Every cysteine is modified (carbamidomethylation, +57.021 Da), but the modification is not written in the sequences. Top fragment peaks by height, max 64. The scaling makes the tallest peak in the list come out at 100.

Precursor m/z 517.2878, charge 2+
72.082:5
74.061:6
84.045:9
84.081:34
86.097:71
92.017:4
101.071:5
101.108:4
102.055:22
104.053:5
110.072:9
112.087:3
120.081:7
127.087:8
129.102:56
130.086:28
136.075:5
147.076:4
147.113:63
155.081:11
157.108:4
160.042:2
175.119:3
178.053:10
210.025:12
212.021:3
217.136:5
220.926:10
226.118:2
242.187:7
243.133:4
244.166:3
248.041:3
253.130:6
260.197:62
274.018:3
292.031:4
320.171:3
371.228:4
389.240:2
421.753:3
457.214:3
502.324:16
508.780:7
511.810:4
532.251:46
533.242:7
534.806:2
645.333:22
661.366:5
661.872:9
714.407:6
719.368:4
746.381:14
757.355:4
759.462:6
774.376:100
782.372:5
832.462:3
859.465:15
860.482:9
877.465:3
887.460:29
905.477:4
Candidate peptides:
#1 RYPDLELK (0.99)
Theoretical neutral mass: 1032.5604 Da
Precursor error: +0.6 ppm
Matched intensity: 76%
Cleavages seen: 6 of 7
Protein: Zinc finger protein 780A (ZNF780A, O75290)
Location: 75-82
Organism: Homo sapiens
What each peak is: {"immonium E-H2O": 84.05, "immonium K-NH3": 84.08, "immonium L/I": 86.10, "immonium K": 101.11, "immonium E": 102.06, "immonium R-NH3": 112.09, "y(1)-H2O": 129.10, "y(1)-NH3": 130.09, "immonium Y": 136.08, "y(1)": 147.11, "y(2)-H2O": 242.19, "int LE": 243.13, "y(2)": 260.20, "b(2)": 320.17, "y(3)-H2O": 371.23, "y(3)": 389.24, "y(4)": 502.32, "precursor-NH3++": 508.78, "b(4)": 532.25, "b(5)": 645.33, "y(6)": 714.41, "a(6)": 746.38, "b(6)-NH3": 757.36, "b(6)": 774.38, "a(7)": 859.47, "y(7)": 877.47, "b(7)": 887.46}

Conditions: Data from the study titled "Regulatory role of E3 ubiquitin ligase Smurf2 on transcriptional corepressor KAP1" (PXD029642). Organism(s): Homo sapiens. Conditions of this sample: strain: HEK293T; material: cells; genotype: FLAG-KAP1 overexpression. Digestion protease: trypsin. Instrument and fragmentation method: Q Exactive, HCD.